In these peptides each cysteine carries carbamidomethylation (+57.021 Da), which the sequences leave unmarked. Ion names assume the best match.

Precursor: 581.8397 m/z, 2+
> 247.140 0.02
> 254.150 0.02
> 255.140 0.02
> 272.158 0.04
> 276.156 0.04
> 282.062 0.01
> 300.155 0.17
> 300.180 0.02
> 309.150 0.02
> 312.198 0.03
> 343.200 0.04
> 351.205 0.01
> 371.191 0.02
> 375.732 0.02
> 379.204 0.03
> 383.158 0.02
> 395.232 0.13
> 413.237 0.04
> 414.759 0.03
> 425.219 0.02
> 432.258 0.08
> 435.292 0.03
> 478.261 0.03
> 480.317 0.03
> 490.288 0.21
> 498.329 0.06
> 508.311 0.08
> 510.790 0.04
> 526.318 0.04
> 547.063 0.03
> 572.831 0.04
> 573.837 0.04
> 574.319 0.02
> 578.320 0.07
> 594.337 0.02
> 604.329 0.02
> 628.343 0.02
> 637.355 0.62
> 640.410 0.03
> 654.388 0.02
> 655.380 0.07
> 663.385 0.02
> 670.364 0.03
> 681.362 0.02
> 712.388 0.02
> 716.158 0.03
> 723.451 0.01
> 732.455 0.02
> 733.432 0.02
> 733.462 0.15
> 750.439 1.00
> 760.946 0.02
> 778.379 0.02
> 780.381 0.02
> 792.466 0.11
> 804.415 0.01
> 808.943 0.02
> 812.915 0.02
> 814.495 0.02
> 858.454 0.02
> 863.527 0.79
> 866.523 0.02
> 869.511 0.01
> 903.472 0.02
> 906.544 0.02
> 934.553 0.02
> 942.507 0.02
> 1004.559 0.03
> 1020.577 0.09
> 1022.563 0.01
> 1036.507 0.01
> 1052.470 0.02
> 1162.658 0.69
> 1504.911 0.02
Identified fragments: y2 +EK at 276.156, y3 +K(+86.04) at 490.288, y4 +F at 637.355, y5 +L at 750.439, y6 +I at 863.527, y6^2 at 432.258, b3 +EGI at 300.155, b4 +I at 413.237, b5 +L at 526.318, b4-H2O at 395.232, b5-H2O at 508.311, b6-H2O at 655.380, b7-H2O at 869.511, a3 at 272.158, a5 at 498.329, precursor-H2O^2 at 572.831, internal-LFK(+86.04)E at 604.329
Ranking:
1) EGIILFK(+86.04)EK [0.90]
Calculated monoisotopic mass: 1161.6645 Da; Precursor error: +0.3 ppm; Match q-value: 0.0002; Source protein: Lupus La protein homolog (Ssb, P32067); Location: 269-277; Precursor neutral mass: 1161.665 Da

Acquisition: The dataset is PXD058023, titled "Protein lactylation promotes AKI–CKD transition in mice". The sample analysed here came from Mus musculus. Conditions of this sample: material: kidney. Digestion was done with trypsin. Spectrometer: timsTOF Pro. These are deconvoluted peaks, so an ion of higher charge, the precursor included, can appear at its 1+ m/z.